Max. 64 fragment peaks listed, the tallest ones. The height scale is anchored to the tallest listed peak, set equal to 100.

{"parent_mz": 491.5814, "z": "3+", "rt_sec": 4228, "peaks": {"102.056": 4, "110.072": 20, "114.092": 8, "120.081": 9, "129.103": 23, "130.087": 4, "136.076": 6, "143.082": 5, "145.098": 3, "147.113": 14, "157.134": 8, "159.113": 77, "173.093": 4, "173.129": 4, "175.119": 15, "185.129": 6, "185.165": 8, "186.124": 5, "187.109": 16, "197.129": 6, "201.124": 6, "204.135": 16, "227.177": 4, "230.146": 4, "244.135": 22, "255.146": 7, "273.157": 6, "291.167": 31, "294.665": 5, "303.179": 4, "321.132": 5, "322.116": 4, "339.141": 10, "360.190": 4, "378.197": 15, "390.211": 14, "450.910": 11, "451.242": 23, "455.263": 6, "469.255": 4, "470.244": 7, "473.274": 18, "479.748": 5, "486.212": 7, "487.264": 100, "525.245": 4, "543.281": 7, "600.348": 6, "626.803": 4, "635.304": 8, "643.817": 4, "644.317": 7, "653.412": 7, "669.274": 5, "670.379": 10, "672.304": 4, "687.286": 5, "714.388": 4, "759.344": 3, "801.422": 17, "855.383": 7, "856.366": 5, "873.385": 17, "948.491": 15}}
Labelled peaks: 175.119 [y1 +R] | 303.179 [y2 +Q] | 390.211 [y3 +S] | 487.264 [y4 +P] | 244.135 [y4(2+)] | 600.348 [y5 +L] | 714.388 [y6 +N] | 801.422 [y7 +S] | 948.491 [y8 +F] | 543.281 [y9(2+) +H] | 643.817 [y11(2+) +SN] | 187.109 [b2 +SV] | 525.245 [b5 +SNH] | 672.304 [b6 +F] | 759.344 [b7 +S] | 873.385 [b8 +N] | 469.255 [y4-H2O] | 635.304 [y11-NH3(2+)] | 855.383 [b8-H2O] | 856.366 [b8-NH3] | 159.113 [a2] | 644.317 [a6] | 321.132 [int(SNH-H2O)] | 339.141 [int(SNH)] | 486.212 [int(SNHF)] | 110.072 [imm. H] | 120.081 [imm. F]
Peptide: SVSNHFSNLPSQR
Conf.: near certain
PTMs: none | Monoisotopic mass: 1471.7168 Da | Matched intensity: 57% | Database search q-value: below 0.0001 | Species: Mus musculus | Order not shown by the fragments: S1-V2, S3-N4

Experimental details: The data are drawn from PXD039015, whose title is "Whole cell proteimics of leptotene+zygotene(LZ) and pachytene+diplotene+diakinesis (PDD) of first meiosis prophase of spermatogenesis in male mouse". The material is from Mus musculus. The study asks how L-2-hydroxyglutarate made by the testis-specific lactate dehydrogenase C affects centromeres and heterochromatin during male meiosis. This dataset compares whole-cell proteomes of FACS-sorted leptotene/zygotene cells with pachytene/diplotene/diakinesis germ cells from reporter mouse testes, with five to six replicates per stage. Digestion: trypsin. MS/MS on Q Exactive Plus, fragmentation by HCD.